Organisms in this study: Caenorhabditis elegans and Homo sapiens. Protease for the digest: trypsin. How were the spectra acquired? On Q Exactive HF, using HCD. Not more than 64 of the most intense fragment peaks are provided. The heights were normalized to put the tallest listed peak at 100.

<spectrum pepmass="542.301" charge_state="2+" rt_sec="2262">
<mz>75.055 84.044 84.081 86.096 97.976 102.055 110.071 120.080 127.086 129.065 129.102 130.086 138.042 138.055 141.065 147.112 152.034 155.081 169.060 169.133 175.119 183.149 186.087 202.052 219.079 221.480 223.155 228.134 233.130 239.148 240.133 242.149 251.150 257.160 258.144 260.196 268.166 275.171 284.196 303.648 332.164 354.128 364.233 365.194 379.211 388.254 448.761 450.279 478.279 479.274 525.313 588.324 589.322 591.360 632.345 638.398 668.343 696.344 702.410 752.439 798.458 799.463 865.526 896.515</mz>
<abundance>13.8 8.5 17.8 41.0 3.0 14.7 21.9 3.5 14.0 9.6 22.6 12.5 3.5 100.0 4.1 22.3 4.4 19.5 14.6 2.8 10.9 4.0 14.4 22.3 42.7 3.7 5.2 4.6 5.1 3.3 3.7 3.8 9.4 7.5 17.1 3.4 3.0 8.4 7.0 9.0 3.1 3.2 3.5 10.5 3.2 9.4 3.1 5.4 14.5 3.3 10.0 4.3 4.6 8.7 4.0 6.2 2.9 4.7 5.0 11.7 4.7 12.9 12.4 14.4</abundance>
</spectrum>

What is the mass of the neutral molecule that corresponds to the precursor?
With 1.00728 as the proton mass, (m/z − 1.00728) × 2 = 1082.587 Da.

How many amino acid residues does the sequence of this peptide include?
9 residues in total.

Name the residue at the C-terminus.
Lysine [K].

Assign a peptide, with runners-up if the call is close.
AM[Oxidation]INLHIQK, confident, 99%

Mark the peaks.
219.08 b2+, 86.10 imm(L/I), 129.10 y1-H2O+, 147.11 y1+, 110.07 imm(H), 155.08 b2-CH4SO+, 84.08 imm(K-NH3), 258.14 y2-NH3+, 478.28 internal INLH, 130.09 y1-NH3+, 865.53 y7+, 752.44 y6+, 365.19 internal NLH, 525.31 y4+, 388.25 y3+, 84.04 imm(Q-NH3), 275.17 y2+, 257.16 y2-H2O+, 638.40 y5+, 696.34 b6+, 364.23 internal LHI, 379.21 internal HIQ, 332.16 b3+, 268.17 b3-CH4SO+

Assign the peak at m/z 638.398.
The identity of the m/z 638.398 peak is y5+: the last 5 residues (LHIQK), charge 1+.

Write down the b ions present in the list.
b2, b3 and b6.